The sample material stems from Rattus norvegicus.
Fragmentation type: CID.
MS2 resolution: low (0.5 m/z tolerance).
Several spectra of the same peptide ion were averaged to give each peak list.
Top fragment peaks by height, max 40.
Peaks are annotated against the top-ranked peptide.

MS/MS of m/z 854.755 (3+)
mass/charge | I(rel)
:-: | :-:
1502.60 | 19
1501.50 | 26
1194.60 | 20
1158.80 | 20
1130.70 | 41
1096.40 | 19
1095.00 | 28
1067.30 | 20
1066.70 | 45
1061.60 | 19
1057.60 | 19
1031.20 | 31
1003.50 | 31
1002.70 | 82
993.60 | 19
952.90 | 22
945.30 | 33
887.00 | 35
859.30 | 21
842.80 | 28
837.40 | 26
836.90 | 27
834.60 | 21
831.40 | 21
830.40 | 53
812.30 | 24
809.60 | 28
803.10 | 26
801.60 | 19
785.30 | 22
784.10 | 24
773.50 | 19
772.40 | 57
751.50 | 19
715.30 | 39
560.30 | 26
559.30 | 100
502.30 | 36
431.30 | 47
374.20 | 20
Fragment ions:
* 374.20 = y(4)
* 431.30 = y(5)
* 502.30 = y(6)
* 559.30 = y(7)
* 715.30 = y(9)
* 772.40 = y(10)
* 859.30 = y(11)
* 1061.60 = y(13)
* 809.60 = y(21)++
* 945.30 = b(12)
* 1501.50 = b(20)
* 751.50 = b(20)++
* 952.90 = b(25)++
* 1002.70 = b(26)++
* 1031.20 = b(27)++
* 1066.70 = b(28)++
* 1095.00 = b(29)++
* 1130.70 = b(30)++
* 1194.60 = b(32)++
* 887.00 = b(23)-H2O++
* 993.60 = b(26)-H2O++
* 1057.60 = b(28)-H2O++
* 560.30 = y(7) M+1
* 773.50 = y(10) M+1
* 1502.60 = b(20) M+1
Interpretation: STAGTGASAVAAGGGGSAAVTTSGGVGAGAGAR
Confidence: very likely, 90%
Could also be: none
Calculated monoisotopic mass: 2561.2430 Da; Share of listed intensity explained: 69%; Species: Rattus norvegicus; Residues the ladder does not order: S1-A12, G13-V20, G31-A32